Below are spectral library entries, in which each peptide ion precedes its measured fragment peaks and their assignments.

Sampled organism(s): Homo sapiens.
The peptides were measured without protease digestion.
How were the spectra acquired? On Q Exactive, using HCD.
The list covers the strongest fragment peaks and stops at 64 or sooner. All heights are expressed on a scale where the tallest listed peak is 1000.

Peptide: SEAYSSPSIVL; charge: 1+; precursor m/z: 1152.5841
84.08 [72]
86.10 [152] L/I immonium
120.08 [95]
122.08 [63]
129.10 [234]
131.07 [157]
136.08 [61] Y immonium
147.10 [515]
149.08 [134]
185.09 [59]
203.13 [129]
217.08 [63] b_2
221.14 [67]
240.13 [57]
243.13 [52]
244.09 [127]
280.17 [135] internal-PSI-18
288.12 [171] b_3
298.18 [291] internal-PSI
317.24 [64]
334.14 [81]
367.20 [72]
369.25 [131]
385.21 [78] internal-SPSI
391.16 [114]
397.24 [423] internal-PSIV
427.14 [71]
444.17 [156]
451.18 [130] b_4
454.23 [127]
472.24 [72]
484.28 [121]
510.33 [60] y_5-18
520.21 [54] b_5-18
528.34 [1000] y_5
538.22 [54] b_5
553.30 [78]
571.31 [107]
575.32 [111]
577.22 [98]
589.23 [117]
607.23 [188] b_6-18
615.37 [148] y_6
625.25 [131] b_6
688.31 [66]
705.32 [59]
706.32 [88]
791.32 [83] b_8-18
809.33 [73] b_8
868.38 [57]
874.39 [73]
876.40 [63]
886.39 [140]
891.40 [124]
892.40 [148]
904.40 [259] b_9-18
922.42 [117] b_9
985.47 [57]
1003.47 [113] b_10-18
1020.44 [64]
1021.47 [232]
1022.49 [59]
1116.54 [53]
1134.54 [74]
Conf.: 99%

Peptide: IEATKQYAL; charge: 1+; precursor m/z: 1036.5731
72.08 [35]
73.07 [125]
74.60 [38]
84.08 [192] K-17 immonium
85.03 [46]
86.10 [173] L/I immonium
104.07 [52]
115.18 [75]
122.08 [40]
129.10 [531]
131.07 [38]
136.08 [42] Y immonium
147.10 [406]
212.14 [50] internal-TK-18
230.15 [360] internal-TK
243.13 [180] b_2
255.12 [42]
283.18 [46] internal-ATK-18
291.14 [39]
292.13 [87] internal-QY
301.19 [168] internal-ATK
314.17 [171] b_3
363.17 [36] internal-QYA
387.22 [91] a_4
397.21 [144] b_4-18
415.22 [377] b_4
429.24 [120] internal-ATKQ
476.25 [52] y_4-18
491.27 [105]
494.26 [57] y_4
521.28 [49]
525.31 [153] b_5-18
543.31 [302] b_5
557.29 [43]
560.34 [37]
592.31 [226]
622.35 [339] y_5
623.37 [40]
653.36 [347] b_6-18
654.35 [131]
663.34 [159]
671.37 [1000] b_6
723.40 [201] y_6
794.44 [222] y_7
806.44 [127] a_7
816.43 [152] b_7-18
817.42 [101]
834.44 [852] b_7
850.45 [52]
877.48 [44] a_8
887.47 [51]
888.46 [99]
905.47 [812] b_8
923.47 [108]
944.52 [40]
970.54 [43]
971.53 [315]
971.96 [38]
973.53 [54]
995.51 [45]
1018.55 [173] p-18
1041.56 [135]
1042.58 [45]
1069.55 [268]
Conf.: 99%

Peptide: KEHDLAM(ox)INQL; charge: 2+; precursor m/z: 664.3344
101.07 [239] Q immonium
102.06 [200] E immonium
104.07 [182]
110.07 [170] H immonium
120.08 [264]
122.08 [332]
129.10 [477]
131.07 [103]
132.10 [335] y_1
136.08 [473]
147.10 [1000]
149.08 [104]
159.08 [119]
166.09 [179]
187.07 [269]
201.13 [131]
217.08 [104]
219.13 [181]
226.15 [144]
229.12 [254]
240.14 [106] b_2-18
242.15 [302] y_2-18
243.11 [178]
243.13 [293] y_2-17
258.14 [106] b_2
260.16 [173] y_2
265.12 [274]
277.12 [269]
293.11 [241]
339.17 [161] b_6-17(2+)
357.18 [173] y_3-17
374.20 [100] y_3
395.20 [104] b_3
421.20 [228] b_7(2+)
452.76 [104]
465.29 [122]
477.73 [133] b_8(2+)
510.23 [123] b_4
527.36 [369]
533.29 [137]
534.76 [180] b_9(2+)
537.81 [973]
541.80 [145]
543.27 [180]
584.35 [179]
598.35 [292]
598.78 [269]
623.32 [163] b_5
642.38 [110]
655.39 [131]
655.82 [146] p-17(2+)
694.35 [168] b_6
716.41 [101]
725.38 [145]
741.45 [104]
796.41 [107]
841.39 [285] b_7
868.51 [109]
890.47 [124] b_8-64
927.51 [290]
933.50 [108]
954.47 [275] b_8
1032.56 [123]
1068.52 [290] b_9
Conf.: 90%

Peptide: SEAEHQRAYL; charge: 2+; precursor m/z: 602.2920
84.04 [200] E-18 immonium
84.08 [308]
86.10 [1000] L/I immonium
101.07 [274] Q immonium
102.06 [169] E immonium
104.07 [369]
110.07 [456] H immonium
122.08 [367]
129.10 [667]
132.10 [298] y_1
136.08 [310] Y immonium
189.09 [469] a_2
200.10 [327]
201.09 [200] internal-EA
202.09 [191]
217.08 [845] b_2
241.03 [212]
242.15 [454]
243.13 [429]
246.08 [197]
260.16 [281]
288.12 [329] b_3
294.15 [238]
295.16 [199] y_2
390.12 [272]
393.22 [181]
394.21 [430] y_6(2+)
399.23 [339]
419.69 [267] b_7(2+)
426.70 [178]
455.21 [549] b_8(2+)
471.75 [206]
480.27 [387]
494.25 [449] y_8(2+)
518.77 [208]
522.31 [265] y_4
522.75 [506]
527.27 [218]
527.78 [178]
535.78 [270]
536.28 [352]
536.74 [581] b_9(2+)
539.36 [295]
545.29 [207]
545.74 [284]
546.26 [172]
554.22 [173] b_5
570.81 [847]
584.30 [242]
592.34 [203]
592.82 [408]
593.30 [520]
593.79 [404]
642.35 [217]
650.36 [509] y_5
787.42 [712] y_6
834.38 [218]
852.39 [225]
871.47 [325]
909.41 [247] b_8
914.50 [233]
916.46 [311] y_7
942.50 [388]
987.51 [426] y_8
Conf.: 99%

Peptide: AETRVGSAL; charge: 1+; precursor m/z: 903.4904
72.08 [24] V immonium
78.16 [28]
84.08 [67]
85.03 [28]
86.10 [48] L/I immonium
97.07 [50]
97.07 [32]
100.38 [15]
100.38 [227]
100.39 [357]
100.42 [18]
100.49 [25]
100.50 [66]
110.07 [79]
120.08 [29]
127.04 [16]
129.10 [124]
136.08 [17]
145.05 [26]
147.10 [29]
159.08 [19]
201.09 [24] b_2
204.09 [18]
225.87 [54]
237.13 [15]
267.11 [48]
317.22 [30]
325.11 [16]
388.26 [18]
398.20 [188]
441.21 [26] b_4-17
458.24 [107] b_4
477.26 [21]
477.79 [143]
478.29 [27]
512.31 [25]
535.78 [125]
536.28 [50]
540.28 [46] b_5-17
557.31 [21] b_5
578.26 [27]
590.32 [16]
600.30 [17]
625.25 [20]
642.26 [55]
669.36 [22]
684.34 [22] b_7-17
701.36 [19] b_7
703.41 [1000] y_7
708.31 [27]
737.36 [20]
771.30 [47]
772.40 [64] b_8
785.42 [84]
790.40 [217]
803.40 [22]
821.39 [28]
838.40 [51]
839.40 [113]
859.47 [27]
868.46 [24]
885.35 [26]
885.48 [81] p-18
886.46 [69] p-17
Conf.: 98%

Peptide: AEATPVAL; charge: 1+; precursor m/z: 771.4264
70.07 [78] P immonium
72.08 [67] V immonium
73.07 [31]
84.08 [28]
86.10 [157] L/I immonium
87.04 [43]
89.06 [274]
104.07 [147]
110.07 [27]
120.08 [44]
122.08 [47]
129.10 [51]
131.07 [33]
132.10 [42] y_1
133.09 [223]
136.08 [50]
147.10 [95]
169.13 [135] internal-PV-28
173.09 [69] a_2
177.11 [52]
197.13 [393] internal-PV
201.09 [112] b_2
203.10 [60]
203.14 [43] y_2
215.14 [28]
231.10 [108]
244.09 [37]
268.17 [234] internal-PVA
270.15 [30] internal-ATP
272.12 [90] b_3
298.18 [33] internal-TPV
312.22 [83]
328.15 [51]
344.18 [30]
345.18 [30] a_4
355.16 [58] b_4-18
369.21 [48] internal-ATPV
373.17 [182] b_4
378.28 [45]
397.21 [32]
399.26 [1000] y_4
427.22 [42]
440.25 [42]
452.21 [51] b_5-18
468.25 [46]
470.22 [45] b_5
471.26 [101]
493.32 [330]
493.83 [180]
500.31 [106] y_5
529.39 [37]
536.81 [67]
537.32 [33]
539.29 [49]
541.30 [35] a_6
551.28 [95] b_6-18
553.34 [26] y_6-18
569.29 [95] b_6
622.32 [91] b_7-18
640.33 [79] b_7
642.46 [52]
643.40 [42]
676.38 [38]
755.55 [52]
Conf.: 99%